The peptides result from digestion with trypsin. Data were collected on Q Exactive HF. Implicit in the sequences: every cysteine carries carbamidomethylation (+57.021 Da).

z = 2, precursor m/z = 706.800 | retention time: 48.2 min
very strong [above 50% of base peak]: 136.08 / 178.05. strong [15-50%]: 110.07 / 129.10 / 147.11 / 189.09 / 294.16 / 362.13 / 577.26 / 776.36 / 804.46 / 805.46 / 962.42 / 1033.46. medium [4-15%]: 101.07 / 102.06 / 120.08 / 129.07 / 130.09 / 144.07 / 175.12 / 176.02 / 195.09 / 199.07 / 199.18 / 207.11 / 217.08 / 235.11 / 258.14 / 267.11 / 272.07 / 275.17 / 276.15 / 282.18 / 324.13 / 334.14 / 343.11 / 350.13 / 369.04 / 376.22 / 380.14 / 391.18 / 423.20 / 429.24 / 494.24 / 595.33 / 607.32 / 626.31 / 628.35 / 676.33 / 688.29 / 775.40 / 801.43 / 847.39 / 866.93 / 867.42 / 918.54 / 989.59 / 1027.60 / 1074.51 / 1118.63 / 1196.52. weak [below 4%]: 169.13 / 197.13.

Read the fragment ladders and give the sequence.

Neutral mass 1411.585 Da (precursor m/z 706.800, 2+).

y series, reading in from the C-terminus, initial value water plus a proton (19.018):
y1 147.11: +128.09 = K
y2 276.15: +129.04 = E
y3 391.18: +115.03 = D
y4 577.26: +186.08 = W
y6 776.36: +199.10 = tentatively A + Q, order unknown
y7 847.39: +71.03 = A
y8 962.42: +115.03 = D
y9 1033.46: +71.04 = A
y10 1196.52: +163.06 = Y
The whole peptide (MH+) lies 216.07 above the last y ion, matching tentatively D + T, or E + S, order unknown

The b series is read from the N-terminus and starts from a proton (1.007):
b2 217.08: +216.07 = tentatively D + T, or E + S, order unknown
b3 380.14: +163.06 = Y

What the steps support is [gap 216.07]YADA[gap 199.10]WDEK; they leave the rest open.

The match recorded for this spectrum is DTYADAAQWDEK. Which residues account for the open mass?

The gap of 216.07 is DT, calculated 216.075.
The gap of 199.10 is AQ, calculated 199.096.
Its calculated mass is 1411.589 Da, and the precursor gives 1411.585.

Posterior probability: 0.99
Fragment ions: [(101.07, "immonium Q"), (102.06, "immonium E"), (129.10, "y1-H2O"), (130.09, "y1-NH3"), (136.08, "immonium Y"), (147.11, "y1"), (189.09, "a2"), (199.07, "b2-H2O"), (217.08, "b2"), (258.14, "y2-H2O"), (276.15, "y2"), (350.13, "YAD internal"), (362.13, "b3-H2O"), (380.14, "b3"), (391.18, "y3"), (577.26, "y4"), (688.29, "y5-NH3"), (776.36, "y6"), (847.39, "y7"), (962.42, "y8"), (1033.46, "y9"), (1196.52, "y10")]